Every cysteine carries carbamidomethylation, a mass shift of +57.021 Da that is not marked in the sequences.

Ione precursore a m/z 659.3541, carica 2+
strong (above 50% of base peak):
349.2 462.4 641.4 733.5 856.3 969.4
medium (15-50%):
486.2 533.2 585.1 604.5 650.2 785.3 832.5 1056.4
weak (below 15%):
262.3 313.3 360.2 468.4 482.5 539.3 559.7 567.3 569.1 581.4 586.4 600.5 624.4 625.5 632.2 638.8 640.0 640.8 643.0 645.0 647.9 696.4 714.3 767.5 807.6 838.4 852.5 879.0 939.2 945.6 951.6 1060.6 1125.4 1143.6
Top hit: GVTDLVEAALSSR - 99%
Mods: none; Calculated monoisotopic mass: 1316.6936 Da; Share of listed intensity explained: 75%; Bond coverage: 10 of 12; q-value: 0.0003; Stretches of unproven order: G1-V2, S12-R13
Assignments: 262.3 y2, 349.2 y3, 462.4 y4, 468.4 b5-H2O, 486.2 b5, 533.2 y5, 567.3 b6-H2O, 581.4 y11++, 585.1 b6, 586.4 y6-H2O, 604.5 y6, 650.2 parent-H2O++, 696.4 b7-H2O, 714.3 b7, 733.5 y7, 767.5 b8-H2O, 785.3 b8, 832.5 y8, 838.4 b9-H2O, 856.3 b9, 945.6 y9, 951.6 b10-H2O, 969.4 b10, 1056.4 b11, 1060.6 y10, 1125.4 b12-H2O

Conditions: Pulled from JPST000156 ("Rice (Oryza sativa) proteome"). Sample species: Oryza sativa. Sample conditions: material: undifferentiated cultured cells; extract: tryptic digest. Digestion enzyme: trypsin. The instrument was LTQ Orbitrap. The fragment scans are low resolution (about ±0.5 m/z).